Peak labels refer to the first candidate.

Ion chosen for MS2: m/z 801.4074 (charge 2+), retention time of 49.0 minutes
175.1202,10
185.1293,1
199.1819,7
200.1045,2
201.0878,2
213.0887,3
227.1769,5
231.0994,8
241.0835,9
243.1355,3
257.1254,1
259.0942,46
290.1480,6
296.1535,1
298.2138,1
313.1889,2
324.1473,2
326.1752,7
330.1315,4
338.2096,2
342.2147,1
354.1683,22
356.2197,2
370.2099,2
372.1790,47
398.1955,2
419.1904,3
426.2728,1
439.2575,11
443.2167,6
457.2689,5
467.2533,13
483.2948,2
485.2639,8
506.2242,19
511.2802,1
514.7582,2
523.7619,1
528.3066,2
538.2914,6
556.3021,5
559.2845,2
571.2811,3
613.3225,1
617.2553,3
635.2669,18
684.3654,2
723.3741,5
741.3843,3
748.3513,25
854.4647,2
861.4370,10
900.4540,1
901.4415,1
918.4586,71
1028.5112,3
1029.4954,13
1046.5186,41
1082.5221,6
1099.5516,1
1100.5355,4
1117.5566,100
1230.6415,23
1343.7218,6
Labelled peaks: 175.1202 -> y1 +R, 290.1480 -> y2 +D, 419.1904 -> y3 +E, 506.2242 -> y4 +S, 635.2669 -> y5 +E, 748.3513 -> y6 +L, 861.4370 -> y7 +L, 918.4586 -> y8 +G, 1046.5186 -> y9 +Q, 523.7619 -> y9²⁺, 1117.5566 -> y10 +A, 559.2845 -> y10²⁺, 1230.6415 -> y11 +I, 1343.7218 -> y12 +L, 259.0942 -> b2 +EE, 372.1790 -> b3 +L, 485.2639 -> b4 +I, 556.3021 -> b5 +A, 684.3654 -> b6 +Q, 741.3843 -> b7 +G, 854.4647 -> b8 +L, 617.2553 -> y5-H2O, 900.4540 -> y8-H2O, 1028.5112 -> y9-H2O, 1029.4954 -> y9-NH3, 514.7582 -> y9-H2O²⁺, 1099.5516 -> y10-H2O, 1100.5355 -> y10-NH3, 241.0835 -> b2-H2O, 354.1683 -> b3-H2O, 467.2533 -> b4-H2O, 538.2914 -> b5-H2O, 723.3741 -> b7-H2O, 231.0994 -> a2, 457.2689 -> a4, 528.3066 -> a5, 185.1293 -> internal-IA, 199.1819 -> internal-LI-CO, 200.1045 -> internal-AQ, 227.1769 -> internal-LI, 243.1355 -> internal-EL, 257.1254 -> internal-AQG, 298.2138 -> internal-LIA, 313.1889 -> internal-IAQ, 338.2096 -> internal-ELI-H2O, 356.2197 -> internal-ELI, 370.2099 -> internal-IAQG, 426.2728 -> internal-LIAQ
Proposed sequence: EELIAQGLLESEDR
Assignment confidence: almost certain
Close rivals: none in contention
Precursor mass error: +3.6 ppm; Explained intensity: 92%; Backbone bonds with an ion: 12 of 13; From protein: Transcriptional adapter 3 (TADA3, O75528); Position in protein: 320-333; Observed mass: 1600.800 Da; Stretches of unproven order: none

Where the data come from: The sample was prepared from Homo sapiens. The peptides result from digestion with trypsin. Fragmentation type: HCD.